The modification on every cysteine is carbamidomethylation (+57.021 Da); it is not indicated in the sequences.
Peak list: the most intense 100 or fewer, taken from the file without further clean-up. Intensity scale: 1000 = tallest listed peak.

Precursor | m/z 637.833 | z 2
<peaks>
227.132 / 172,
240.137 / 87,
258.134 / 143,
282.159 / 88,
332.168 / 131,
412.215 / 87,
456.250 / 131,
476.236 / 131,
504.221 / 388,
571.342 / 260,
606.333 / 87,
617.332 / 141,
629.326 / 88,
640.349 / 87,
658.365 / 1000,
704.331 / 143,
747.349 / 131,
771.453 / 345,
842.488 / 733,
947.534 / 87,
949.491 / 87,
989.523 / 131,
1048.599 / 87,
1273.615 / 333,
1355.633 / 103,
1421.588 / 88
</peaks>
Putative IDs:
1. GDIM[+15.9949]AISPWIR (99%)
Mods: oxidation on M4
Bond coverage: 5 of 10
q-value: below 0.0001
Protein: Solute carrier family 23 member 1 (Slc23a1, Q9Z2J0)
Organism: Mus musculus
Fragment ions:
y4	571.342
y5	658.365
y6	771.453
y7	842.488
y8	989.523
b5	504.221
b7	704.331
y5-H2O	640.349
precursor-NH3^2	629.326

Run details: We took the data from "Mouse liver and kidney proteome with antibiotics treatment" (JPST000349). Organism: Mus musculus. The sample: material: kidney. The peptides come from proteins digested with trypsin. Spectra were acquired on TripleTOF 5600.